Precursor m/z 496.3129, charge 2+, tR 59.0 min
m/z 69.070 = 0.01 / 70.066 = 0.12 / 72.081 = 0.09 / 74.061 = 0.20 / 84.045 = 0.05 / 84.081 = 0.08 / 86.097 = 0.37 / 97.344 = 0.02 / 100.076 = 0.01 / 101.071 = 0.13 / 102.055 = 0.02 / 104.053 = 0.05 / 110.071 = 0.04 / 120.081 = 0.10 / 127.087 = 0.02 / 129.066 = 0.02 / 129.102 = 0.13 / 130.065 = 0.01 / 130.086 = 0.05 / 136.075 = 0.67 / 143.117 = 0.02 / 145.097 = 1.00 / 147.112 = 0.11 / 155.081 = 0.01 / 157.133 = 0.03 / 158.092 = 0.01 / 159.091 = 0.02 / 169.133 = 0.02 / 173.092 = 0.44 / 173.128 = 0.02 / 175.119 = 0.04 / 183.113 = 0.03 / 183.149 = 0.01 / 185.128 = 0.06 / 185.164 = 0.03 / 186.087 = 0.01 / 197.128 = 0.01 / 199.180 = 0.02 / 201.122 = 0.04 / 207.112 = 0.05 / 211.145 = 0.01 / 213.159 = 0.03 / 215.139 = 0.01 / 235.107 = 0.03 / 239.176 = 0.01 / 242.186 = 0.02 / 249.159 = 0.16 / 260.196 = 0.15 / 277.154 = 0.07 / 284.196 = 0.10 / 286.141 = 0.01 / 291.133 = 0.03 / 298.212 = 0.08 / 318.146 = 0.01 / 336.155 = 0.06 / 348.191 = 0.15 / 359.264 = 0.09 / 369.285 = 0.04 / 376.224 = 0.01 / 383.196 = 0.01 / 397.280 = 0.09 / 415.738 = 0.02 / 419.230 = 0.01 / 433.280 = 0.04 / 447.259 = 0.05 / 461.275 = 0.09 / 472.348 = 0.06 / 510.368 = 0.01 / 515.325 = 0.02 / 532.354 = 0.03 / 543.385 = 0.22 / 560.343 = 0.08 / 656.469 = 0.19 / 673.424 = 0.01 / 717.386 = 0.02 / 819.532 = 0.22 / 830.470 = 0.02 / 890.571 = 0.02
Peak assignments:
145.097: a2
136.075: imm(Y)
173.092: b2
86.097: imm(L/I)
543.385: y5
819.532: y7
74.061: a1
656.469: y6
249.159: int(YL-CO)
348.191: int(AYL)
260.196: y2
129.102: y1-H2O
147.112: y1
284.196: int(ALV)
397.280: int(LALV)
359.264: y3
72.081: imm(V)
461.275: int(YLAL)
298.212: int(LAL)
84.081: imm(K-NH3)
277.154: int(YL)
336.155: b3
185.128: int(LA)
472.348: y4
207.112: int(AY-CO)
130.086: y1-NH3
213.159: int(LV)
185.164: int(LV-CO)
235.107: int(AY)
157.133: int(LA-CO)
242.186: y2-H2O
890.571: y8
419.230: int(AYLA)
318.146: b3-H2O
155.081: b2-H2O
Putative peptide: TAYLALVIK
Conf.: 0.99
Lower-ranked matches: none close
Modified residues: none | Formula: C48H82N10O12 | Error: -0.1 ppm | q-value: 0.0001 | Observed mass: 990.611 Da

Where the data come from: Source organism: Moorella thermoacetica ATCC 39073. Sample conditions: strain: ATCC 39073; material: spores; treatment: sporulation at 55 °C; medium: meat liver agar; extract: total spore protein extract. The proteins were cleaved with trypsin. Instrument: Exactive Plus; fragmentation: HCD.